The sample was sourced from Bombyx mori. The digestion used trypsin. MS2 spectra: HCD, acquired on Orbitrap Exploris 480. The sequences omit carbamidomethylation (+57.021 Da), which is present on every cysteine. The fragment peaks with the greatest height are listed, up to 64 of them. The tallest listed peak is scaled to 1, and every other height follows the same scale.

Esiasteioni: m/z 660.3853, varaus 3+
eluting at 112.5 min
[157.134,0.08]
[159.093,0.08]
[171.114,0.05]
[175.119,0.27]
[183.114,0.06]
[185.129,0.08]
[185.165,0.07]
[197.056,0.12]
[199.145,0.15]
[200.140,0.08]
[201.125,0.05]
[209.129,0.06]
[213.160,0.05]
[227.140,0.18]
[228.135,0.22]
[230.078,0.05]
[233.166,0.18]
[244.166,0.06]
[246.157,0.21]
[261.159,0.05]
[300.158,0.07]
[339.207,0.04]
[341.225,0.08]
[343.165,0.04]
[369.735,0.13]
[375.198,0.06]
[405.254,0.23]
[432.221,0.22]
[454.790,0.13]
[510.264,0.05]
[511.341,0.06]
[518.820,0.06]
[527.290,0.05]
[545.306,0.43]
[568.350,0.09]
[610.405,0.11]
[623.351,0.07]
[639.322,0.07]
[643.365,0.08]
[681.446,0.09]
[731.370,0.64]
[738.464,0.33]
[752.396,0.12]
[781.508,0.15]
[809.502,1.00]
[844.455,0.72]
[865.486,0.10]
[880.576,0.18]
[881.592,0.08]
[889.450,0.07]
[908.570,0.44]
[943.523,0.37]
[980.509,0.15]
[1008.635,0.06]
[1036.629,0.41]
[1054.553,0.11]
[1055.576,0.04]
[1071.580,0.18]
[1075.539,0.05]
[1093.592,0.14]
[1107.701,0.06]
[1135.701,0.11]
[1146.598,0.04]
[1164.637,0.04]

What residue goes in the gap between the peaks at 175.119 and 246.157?
Gap 71.038: alanine (A), residue mass 71.037.

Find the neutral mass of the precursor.
1978.134 Da [(m/z − 1.00728) × 3].

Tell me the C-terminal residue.
Arginine, R.

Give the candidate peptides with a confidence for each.
RLQLVAGAVQVLADLGEAR
How sure: confident, 99%

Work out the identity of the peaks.
157.134 [int LA-CO] | 171.114 [int VA] | 175.119 [y1] | 185.129 [int LA] | 185.165 [int LV-CO] | 200.140 [int VQ-CO] | 213.160 [int LV] | 228.135 [int VQ] | 246.157 [y2] | 300.158 [int LAD] | 341.225 [b6^2] | 369.735 [b7^2] | 375.198 [y3] | 405.254 [b8^2] | 432.221 [y4] | 454.790 [b9^2] | 511.341 [b4] | 518.820 [b10^2] | 527.290 [y5-H2O] | 545.306 [y5] | 568.350 [b11^2] | 610.405 [b5] | 681.446 [b6] | 731.370 [y7] | 738.464 [b7] | 781.508 [a8] | 809.502 [b8] | 844.455 [y8] | 880.576 [a9] | 908.570 [b9] | 943.523 [y9] | 1008.635 [a10] | 1036.629 [b10] | 1054.553 [y10-NH3] | 1071.580 [y10] | 1107.701 [a11] | 1135.701 [b11]

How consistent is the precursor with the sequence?
The theoretical m/z is 660.3847, which gives an error of +0.9 ppm.